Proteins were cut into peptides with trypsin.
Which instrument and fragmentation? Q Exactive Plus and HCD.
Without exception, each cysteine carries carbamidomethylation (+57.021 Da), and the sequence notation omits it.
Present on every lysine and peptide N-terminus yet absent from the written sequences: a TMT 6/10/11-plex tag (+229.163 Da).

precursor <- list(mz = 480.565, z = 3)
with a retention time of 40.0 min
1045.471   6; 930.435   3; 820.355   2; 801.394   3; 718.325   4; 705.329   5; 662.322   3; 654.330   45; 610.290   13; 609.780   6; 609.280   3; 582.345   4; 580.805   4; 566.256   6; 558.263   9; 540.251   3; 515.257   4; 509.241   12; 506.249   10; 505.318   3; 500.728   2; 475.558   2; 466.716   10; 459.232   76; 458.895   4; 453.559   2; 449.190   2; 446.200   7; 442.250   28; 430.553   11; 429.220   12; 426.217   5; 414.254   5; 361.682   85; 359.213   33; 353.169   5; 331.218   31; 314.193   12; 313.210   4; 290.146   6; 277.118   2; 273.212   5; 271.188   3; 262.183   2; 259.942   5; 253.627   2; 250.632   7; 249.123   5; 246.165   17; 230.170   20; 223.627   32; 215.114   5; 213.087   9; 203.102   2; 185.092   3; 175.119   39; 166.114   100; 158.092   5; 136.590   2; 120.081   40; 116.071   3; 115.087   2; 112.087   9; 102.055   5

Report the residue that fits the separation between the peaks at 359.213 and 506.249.
The peaks are 147.036 apart, matching methionine (M) with oxidation with residue mass 147.035.

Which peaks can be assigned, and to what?
175.12: y1 +R
331.22: y2 +R
166.11: y2++
223.63: y3++ +D
361.68: y5++ +FE
359.21: b1 +E
506.25: b2 +M(ox)
718.33: b4 +PD
158.09: y1-NH3
313.21: y2-H2O
314.19: y2-NH3
429.22: y3-NH3
215.11: y3-NH3++
558.26: y4-NH3
705.33: y5-NH3
353.17: y5-NH3++
820.36: y6-NH3
442.25: b2-CH4SO
654.33: b4-CH4SO
801.39: b5-CH4SO
930.44: b6-CH4SO
1045.47: b7-CH4SO
459.23: p-CH4SO+++
185.09: internal PD-CO
213.09: internal PD
249.12: internal FE-CO
277.12: internal FE
102.06: imm E
112.09: imm R-NH3
120.08: imm F
230.17: whole tag

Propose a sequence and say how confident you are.
- EM(ox)PDFEDRR (confidence 0.99)

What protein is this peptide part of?
Dedicator of cytokinesis protein 2 (Dock2, Q8C3J5), residues 1620 to 1628.